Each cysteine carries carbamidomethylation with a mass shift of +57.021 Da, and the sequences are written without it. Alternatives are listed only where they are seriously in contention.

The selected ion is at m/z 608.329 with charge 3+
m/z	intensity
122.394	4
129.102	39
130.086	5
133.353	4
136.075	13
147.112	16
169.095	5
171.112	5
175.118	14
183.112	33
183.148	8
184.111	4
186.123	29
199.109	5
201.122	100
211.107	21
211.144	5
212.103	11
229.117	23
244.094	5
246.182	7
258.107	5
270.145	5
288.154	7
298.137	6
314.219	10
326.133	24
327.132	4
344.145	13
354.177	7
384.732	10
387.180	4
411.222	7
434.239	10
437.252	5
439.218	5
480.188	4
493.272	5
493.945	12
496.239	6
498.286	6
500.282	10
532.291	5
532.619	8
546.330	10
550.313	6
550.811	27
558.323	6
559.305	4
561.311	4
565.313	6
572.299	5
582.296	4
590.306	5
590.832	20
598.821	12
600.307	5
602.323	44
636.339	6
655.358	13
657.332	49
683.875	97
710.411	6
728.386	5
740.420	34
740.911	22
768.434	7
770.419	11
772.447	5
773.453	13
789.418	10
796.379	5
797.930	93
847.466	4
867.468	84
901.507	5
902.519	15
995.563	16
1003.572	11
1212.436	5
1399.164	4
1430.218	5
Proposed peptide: EVDLGEGKKPIGYYVR
Probability correct: 99%
Theoretical neutral mass: 1821.9625 Da | From protein: E3 ubiquitin-protein ligase hecd-1 (hecd-1, V6CLA2) | Species: Caenorhabditis elegans
Fragment annotation: 136.075: imm Y, 171.112: LG internal, 175.118: y1, 183.148: PI-CO internal, 186.123: GK internal, 201.122: a2, 211.107: b2-H2O, 211.144: PI internal, 229.117: b2, 244.094: GEG internal, 314.219: GKK internal, 326.133: b3-H2O, 327.132: YY internal, 344.145: b3, 434.239: y7++, 437.252: y3, 439.218: b4-H2O, 493.945: y13+++, 496.239: b5-H2O, 498.286: y8++, 532.291: y14+++, 565.313: y15+++, 600.307: y4, 602.323: p-H2O+++, 655.358: y11++, 657.332: y5, 683.875: y12++, 740.420: y13++, 770.419: y6, 789.418: y14-NH3++, 797.930: y14++, 847.466: y15++, 867.468: y7, 995.563: y8

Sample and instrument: The sample originates from Caenorhabditis elegans. Recorded for this sample: material: embryos; treatment: heat stress (26 °C); extract: GFP-Trap immunoprecipitation. The peptides result from digestion with trypsin. Run on Orbitrap Exploris 480, fragmented with HCD.